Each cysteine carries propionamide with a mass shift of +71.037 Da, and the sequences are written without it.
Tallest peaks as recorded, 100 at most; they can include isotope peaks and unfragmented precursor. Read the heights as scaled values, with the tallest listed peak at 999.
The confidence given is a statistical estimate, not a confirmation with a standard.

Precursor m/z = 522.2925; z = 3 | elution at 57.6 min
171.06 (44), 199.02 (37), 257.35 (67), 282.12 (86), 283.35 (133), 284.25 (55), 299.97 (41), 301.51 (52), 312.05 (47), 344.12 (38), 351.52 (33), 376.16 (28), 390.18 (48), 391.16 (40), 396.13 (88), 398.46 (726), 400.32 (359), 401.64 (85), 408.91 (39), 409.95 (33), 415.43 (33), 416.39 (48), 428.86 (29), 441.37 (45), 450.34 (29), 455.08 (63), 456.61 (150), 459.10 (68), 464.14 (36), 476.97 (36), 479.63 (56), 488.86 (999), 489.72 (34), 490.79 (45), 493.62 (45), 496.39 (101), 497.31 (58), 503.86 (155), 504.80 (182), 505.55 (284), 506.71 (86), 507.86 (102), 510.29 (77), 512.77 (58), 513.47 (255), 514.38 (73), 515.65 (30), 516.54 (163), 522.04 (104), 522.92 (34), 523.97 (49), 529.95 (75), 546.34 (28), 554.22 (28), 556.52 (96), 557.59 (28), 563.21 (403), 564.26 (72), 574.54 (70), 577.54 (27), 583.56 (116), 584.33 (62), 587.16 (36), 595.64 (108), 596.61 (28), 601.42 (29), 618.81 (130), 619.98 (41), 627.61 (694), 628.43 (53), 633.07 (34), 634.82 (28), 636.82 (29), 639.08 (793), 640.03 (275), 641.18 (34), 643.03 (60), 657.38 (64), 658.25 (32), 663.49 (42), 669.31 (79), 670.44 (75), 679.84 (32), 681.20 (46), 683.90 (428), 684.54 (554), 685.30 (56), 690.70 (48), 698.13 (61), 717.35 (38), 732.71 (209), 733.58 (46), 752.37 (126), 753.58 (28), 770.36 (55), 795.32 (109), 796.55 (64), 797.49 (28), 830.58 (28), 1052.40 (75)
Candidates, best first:
- TPIEDTLPGKLPQR: very strong
Modified residues: none; Chemical formula: C69H117N19O22; Calculated mass: 1563.8621 Da; Precursor error: -4.1 ppm; Bond coverage: 9 of 13; Residues whose order the peaks leave open: P8-K10, P12-R14
Fragment assignments: 400.32 [y3] | 513.47 [y4] | 795.32 [y7] | 398.46 [y7²⁺] | 505.55 [y9²⁺] | 563.21 [y10²⁺] | 627.61 [y11²⁺] | 683.90 [y12²⁺] | 456.61 [y12³⁺] | 732.71 [y13²⁺] | 488.86 [y13³⁺] | 441.37 [b4] | 556.52 [b5] | 657.38 [b6] | 770.36 [b7] | 583.56 [b11²⁺] | 752.37 [b7-H2O] | 496.39 [y4-NH3 or y9-H2O²⁺] | 516.54 [precursor-H2O³⁺] | 514.38 [y4 iso1] | 557.59 [b5 iso1] | 658.25 [b6 iso1]

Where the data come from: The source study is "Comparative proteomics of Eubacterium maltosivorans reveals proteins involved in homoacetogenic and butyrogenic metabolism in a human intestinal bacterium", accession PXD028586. Material from Eubacterium maltosivorans was analysed. Experimental condition: material: cells; time: late exponential phase. The protease used was trypsin. The mass spectrometer used was LTQ Orbitrap, with CID as the fragmentation method. Fragments were measured at unit resolution, so match them within 0.5 m/z.